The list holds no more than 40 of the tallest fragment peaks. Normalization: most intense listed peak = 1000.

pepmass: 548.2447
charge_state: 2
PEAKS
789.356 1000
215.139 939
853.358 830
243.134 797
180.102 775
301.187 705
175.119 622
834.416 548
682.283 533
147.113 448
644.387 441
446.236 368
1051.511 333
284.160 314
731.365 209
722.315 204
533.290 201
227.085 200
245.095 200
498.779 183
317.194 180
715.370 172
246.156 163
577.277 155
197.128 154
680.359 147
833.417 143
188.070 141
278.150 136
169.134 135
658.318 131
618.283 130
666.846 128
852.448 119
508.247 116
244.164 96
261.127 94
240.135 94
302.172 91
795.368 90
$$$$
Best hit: LEMEM(+15.99)EAAR
Probability correct: 0.60
Alternative assignments: LEM(+15.99)EMEAAR (0.35)
The peaks do not settle the modification site.
Fragment ions (first sequence): 175.119 [y1], 246.156 [y2], 317.194 [y3], 446.236 [y4], 722.315 [y6], 853.358 [y7], 243.134 [b2], 658.318 [y6-CH4SO], 789.356 [y7-CH4SO], 215.139 [a2]

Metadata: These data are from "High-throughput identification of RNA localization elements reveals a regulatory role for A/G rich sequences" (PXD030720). Material from Mus musculus was analysed. Sample details: material: RNA pull-down eluate from differentiated neuronal cell lysate; extract: desthiobiotinylated RNA affinity purification. Proteolytic enzyme: trypsin. The mass spectrometer was Q Exactive HF. The software merged each recognised isotope cluster into one peak at charge 1.